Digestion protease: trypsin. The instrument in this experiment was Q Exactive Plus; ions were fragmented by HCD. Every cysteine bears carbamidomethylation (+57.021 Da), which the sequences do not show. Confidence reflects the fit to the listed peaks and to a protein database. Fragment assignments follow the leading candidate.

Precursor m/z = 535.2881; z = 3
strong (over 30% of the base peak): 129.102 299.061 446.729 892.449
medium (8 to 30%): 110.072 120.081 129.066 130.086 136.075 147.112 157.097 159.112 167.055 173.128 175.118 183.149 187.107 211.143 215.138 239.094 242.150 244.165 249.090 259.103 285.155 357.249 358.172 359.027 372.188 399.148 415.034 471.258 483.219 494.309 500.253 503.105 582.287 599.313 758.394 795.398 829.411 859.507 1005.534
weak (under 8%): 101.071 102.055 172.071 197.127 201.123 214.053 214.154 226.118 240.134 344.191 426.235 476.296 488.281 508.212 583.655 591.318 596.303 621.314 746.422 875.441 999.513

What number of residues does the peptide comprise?
A total of 15 residues.

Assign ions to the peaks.
101.07 (immonium Q) | 102.06 (immonium E) | 110.07 (immonium H) | 129.10 (y1-H2O) | 130.09 (y1-NH3) | 147.11 (y1) | 159.11 (a2) | 187.11 (b2) | 226.12 (b3-H2O) | 259.10 (internal SGN) | 285.16 (internal GNL) | 357.25 (y3) | 358.17 (b4) | 372.19 (internal SGNL) | 399.15 (internal PGED) | 446.73 (y8++) | 471.26 (b5) | 476.30 (y4-H2O) | 494.31 (y4) | 582.29 (b6-NH3) | 591.32 (y5-H2O) | 599.31 (b6) | 795.40 (y7) | 892.45 (y8) | 1005.53 (y9)

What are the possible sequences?
VSGNLQLPGEDHPLK
Certainty: almost certain, 99%

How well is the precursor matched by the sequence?
Computed m/z 535.2861, giving +3.7 ppm error.